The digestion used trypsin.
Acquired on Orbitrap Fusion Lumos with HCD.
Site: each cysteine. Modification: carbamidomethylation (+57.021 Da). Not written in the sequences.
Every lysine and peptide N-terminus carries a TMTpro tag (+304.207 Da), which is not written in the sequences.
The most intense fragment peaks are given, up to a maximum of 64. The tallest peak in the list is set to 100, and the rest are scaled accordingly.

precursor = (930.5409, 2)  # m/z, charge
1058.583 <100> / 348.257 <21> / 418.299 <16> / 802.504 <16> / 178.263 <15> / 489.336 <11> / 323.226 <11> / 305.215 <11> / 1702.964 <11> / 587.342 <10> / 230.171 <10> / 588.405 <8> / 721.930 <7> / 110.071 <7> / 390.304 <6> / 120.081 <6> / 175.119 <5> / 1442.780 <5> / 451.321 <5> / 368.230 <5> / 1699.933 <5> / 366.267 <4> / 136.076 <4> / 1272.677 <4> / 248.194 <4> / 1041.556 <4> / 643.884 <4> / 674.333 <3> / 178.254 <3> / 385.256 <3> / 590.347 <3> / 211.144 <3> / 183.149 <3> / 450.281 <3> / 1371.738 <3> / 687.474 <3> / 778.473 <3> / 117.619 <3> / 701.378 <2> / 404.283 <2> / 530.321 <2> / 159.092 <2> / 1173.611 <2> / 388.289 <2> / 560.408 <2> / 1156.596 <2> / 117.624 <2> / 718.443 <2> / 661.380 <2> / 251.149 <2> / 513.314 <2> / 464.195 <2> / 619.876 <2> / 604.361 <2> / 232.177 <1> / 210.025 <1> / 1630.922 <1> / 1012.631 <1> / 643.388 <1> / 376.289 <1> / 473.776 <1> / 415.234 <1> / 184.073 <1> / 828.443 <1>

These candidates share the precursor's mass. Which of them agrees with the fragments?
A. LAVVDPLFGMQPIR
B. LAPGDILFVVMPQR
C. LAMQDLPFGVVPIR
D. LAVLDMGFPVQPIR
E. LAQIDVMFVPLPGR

The answer is A, LAVVDPLFGMQPIR.

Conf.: 0.99
Annotation:
| m/z | ion |
|---|---|
| 175.119 | y1 |
| 385.256 | y3 |
| 513.314 | y4 |
| 701.378 | y6 |
| 1058.583 | y9 |
| 1173.611 | y10 |
| 1272.677 | y11 |
| 1371.738 | y12 |
| 1442.780 | y13 |
| 418.299 | b1 |
| 489.336 | b2 |
| 588.405 | b3 |
| 687.474 | b4 |
| 802.504 | b5 |
| 1012.631 | b7 |
| 368.230 | y3-NH3 |
| 1041.556 | y9-NH3 |
| 390.304 | a1 |
| 560.408 | a3 |
| 183.149 | internal PL-CO |
| 211.144 | internal PL |
| 415.234 | internal PLFG |
| 464.195 | internal FGMQ |
| 674.333 | internal PLFGMQ |
| 120.081 | F immonium |
| 305.215 | tag ion |